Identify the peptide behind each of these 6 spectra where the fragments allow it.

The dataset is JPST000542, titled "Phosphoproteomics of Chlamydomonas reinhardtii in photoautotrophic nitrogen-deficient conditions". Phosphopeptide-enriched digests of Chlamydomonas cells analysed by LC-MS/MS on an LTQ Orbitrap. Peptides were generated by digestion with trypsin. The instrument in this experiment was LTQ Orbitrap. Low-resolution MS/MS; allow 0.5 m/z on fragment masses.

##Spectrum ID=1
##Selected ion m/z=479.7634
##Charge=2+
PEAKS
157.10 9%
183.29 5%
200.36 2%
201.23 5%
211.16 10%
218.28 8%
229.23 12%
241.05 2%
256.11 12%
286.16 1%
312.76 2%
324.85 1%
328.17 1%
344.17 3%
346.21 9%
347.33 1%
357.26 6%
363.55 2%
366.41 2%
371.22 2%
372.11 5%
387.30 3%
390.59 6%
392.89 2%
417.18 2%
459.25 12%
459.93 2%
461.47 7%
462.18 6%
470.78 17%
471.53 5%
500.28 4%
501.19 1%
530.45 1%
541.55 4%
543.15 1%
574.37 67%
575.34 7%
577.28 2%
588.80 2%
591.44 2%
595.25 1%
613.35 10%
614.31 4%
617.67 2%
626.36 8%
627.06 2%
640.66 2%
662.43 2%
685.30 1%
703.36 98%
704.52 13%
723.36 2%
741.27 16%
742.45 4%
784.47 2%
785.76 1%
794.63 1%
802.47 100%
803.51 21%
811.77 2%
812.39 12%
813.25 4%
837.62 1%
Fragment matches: no ion series assigned
Top candidate: none found

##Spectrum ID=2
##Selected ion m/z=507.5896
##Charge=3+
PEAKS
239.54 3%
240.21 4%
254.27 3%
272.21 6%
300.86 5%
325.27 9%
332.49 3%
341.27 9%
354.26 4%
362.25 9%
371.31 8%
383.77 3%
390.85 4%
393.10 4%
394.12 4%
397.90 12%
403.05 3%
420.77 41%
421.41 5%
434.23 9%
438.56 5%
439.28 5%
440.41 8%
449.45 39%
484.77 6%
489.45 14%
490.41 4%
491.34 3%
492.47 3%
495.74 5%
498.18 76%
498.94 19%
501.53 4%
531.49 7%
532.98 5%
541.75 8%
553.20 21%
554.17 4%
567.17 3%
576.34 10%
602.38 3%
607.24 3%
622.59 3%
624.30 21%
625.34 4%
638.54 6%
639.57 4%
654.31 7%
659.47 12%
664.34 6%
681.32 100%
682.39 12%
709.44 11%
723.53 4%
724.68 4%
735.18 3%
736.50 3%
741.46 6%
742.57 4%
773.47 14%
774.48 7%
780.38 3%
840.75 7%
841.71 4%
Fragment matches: no ion series assigned
Top candidate: no peptide assigned

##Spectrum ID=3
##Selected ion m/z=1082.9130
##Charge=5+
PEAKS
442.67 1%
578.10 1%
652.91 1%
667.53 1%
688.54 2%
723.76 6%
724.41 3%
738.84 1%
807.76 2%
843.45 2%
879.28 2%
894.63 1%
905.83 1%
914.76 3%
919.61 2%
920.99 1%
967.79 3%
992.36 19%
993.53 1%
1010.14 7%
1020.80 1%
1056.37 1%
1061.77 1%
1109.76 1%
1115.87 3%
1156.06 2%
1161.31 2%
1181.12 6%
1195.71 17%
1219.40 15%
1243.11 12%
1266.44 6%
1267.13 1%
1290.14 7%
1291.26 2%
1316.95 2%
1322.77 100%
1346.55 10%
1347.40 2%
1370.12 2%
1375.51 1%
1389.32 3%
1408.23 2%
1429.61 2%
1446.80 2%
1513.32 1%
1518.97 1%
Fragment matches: no ion series assigned
Top candidate: not identified

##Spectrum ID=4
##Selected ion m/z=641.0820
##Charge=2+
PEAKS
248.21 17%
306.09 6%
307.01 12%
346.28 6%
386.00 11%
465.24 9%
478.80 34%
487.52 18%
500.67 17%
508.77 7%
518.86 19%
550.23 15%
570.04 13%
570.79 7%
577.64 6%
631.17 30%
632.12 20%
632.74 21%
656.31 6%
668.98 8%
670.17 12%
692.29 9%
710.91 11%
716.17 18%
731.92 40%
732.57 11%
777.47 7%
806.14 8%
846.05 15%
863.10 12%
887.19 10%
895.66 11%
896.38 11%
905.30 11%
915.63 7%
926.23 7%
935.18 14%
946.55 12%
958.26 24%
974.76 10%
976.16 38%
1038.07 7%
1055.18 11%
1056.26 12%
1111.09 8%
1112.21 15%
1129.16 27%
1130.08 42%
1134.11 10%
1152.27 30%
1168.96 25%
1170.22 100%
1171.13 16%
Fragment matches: no ion series assigned
Top candidate: not identified

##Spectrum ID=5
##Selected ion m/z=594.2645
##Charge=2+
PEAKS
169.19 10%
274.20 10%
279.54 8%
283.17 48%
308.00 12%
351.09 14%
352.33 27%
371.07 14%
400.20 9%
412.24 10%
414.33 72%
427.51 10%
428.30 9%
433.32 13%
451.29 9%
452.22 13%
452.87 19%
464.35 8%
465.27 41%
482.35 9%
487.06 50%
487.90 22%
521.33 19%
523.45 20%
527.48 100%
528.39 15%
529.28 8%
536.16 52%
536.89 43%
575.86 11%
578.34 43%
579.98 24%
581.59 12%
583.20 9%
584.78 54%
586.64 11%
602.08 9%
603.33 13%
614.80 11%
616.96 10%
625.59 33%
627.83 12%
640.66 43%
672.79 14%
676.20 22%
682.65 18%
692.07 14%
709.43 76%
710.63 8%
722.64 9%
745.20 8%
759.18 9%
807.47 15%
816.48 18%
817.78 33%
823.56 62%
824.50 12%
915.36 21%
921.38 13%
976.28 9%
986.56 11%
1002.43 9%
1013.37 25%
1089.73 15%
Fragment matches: no ion series assigned
Top candidate: unknown

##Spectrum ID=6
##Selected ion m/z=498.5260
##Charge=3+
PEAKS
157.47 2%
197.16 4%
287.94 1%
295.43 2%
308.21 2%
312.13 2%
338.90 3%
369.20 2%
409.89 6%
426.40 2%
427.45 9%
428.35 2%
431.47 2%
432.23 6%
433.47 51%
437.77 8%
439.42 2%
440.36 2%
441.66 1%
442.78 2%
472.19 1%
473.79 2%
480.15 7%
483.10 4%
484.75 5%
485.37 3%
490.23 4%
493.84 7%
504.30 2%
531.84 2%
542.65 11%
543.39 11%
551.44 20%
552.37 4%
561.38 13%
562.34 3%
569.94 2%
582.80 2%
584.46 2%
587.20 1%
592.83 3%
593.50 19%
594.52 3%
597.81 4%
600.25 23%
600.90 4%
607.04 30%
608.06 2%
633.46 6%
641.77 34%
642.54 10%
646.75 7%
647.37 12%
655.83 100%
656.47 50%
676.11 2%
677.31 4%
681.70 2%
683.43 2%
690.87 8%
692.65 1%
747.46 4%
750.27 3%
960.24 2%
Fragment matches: 432.23 [y3 +QER]; 561.38 [y4 +E]; 338.90 [y5 2+ +D]; 542.65 [y8 2+ +T(+79.97)RA]; 600.25 [y9 2+ +D]; 690.87 [y10 2+ +T(+79.97)]; 493.84 [y8-H3PO4 2+]; 551.44 [y9-H3PO4 2+]; 641.77 [y10-H3PO4 2+]; 197.16 [b2-H3PO4]; 562.34 [y4 isotope]
Top candidate: LT(+79.97)DT(+79.97)RADEQER
Confidence: good
Molecular formula: C52H90N18O29P2; Bonds covered: 6 of 10